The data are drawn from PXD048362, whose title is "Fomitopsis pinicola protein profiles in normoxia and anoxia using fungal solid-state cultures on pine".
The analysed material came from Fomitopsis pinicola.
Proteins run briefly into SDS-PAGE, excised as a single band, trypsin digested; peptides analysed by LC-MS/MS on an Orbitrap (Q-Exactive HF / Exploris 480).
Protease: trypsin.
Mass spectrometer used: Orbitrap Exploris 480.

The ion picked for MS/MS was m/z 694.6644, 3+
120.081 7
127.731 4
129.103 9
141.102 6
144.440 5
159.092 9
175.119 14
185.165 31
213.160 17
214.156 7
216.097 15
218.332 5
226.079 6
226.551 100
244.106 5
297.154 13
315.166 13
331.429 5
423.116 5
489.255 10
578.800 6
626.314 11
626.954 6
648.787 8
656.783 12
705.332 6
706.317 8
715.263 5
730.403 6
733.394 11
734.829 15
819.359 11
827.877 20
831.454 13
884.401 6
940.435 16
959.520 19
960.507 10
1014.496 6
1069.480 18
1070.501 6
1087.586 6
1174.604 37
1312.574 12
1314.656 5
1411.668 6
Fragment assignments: 159.092 = imm W, 175.119 = y1, 297.154 = b3-H2O, 315.166 = b3, 489.255 = y4, 626.314 = y5, 656.783 = y11 2+, 706.317 = y12 2+, 734.829 = y13 2+, 819.359 = y14-NH3 2+, 827.877 = y14 2+, 940.435 = y8, 1069.480 = y9, 1312.574 = y11
Peptide: VSQIWGVNEEGEQHGAWR [99%]
Molecular formula: C91H132N28O29; Explained intensity: 32%; Backbone bonds with an ion: 10 of 17; Observed mass: 2080.971 Da